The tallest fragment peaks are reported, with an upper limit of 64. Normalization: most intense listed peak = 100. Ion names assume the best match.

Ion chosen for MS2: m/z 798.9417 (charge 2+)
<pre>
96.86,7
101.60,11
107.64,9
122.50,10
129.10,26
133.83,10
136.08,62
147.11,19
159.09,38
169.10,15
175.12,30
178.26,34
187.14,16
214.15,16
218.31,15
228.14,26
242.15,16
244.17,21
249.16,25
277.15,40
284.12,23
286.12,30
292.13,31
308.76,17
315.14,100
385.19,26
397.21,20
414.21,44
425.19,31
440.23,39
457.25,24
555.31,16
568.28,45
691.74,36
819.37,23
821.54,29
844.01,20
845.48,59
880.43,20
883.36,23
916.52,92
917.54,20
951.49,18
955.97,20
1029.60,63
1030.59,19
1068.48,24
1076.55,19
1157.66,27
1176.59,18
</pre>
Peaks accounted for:
- y1+, 175.12
- y8+, 845.48
- y9+, 916.52
- y10+, 1029.60
- y11+, 1157.66
- b2+, 277.15
- a2+, 249.16
- imm. Y, 136.08
Likeliest peptide: LYYQLATQSGVVVR, high, 90%
Modifications: none
Share of listed intensity explained: 28%
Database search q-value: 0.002
Measured neutral mass: 1595.869 Da
Order not fixed by the main ion series: L1-Y2, T7-V13

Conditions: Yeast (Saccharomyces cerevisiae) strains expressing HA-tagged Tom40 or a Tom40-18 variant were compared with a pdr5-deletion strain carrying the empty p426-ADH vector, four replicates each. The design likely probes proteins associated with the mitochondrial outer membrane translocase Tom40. Sample details: organism: Saccharomyces cerevisiae. Enzyme used for proteolysis: trypsin. MS2 fragmentation method: HCD.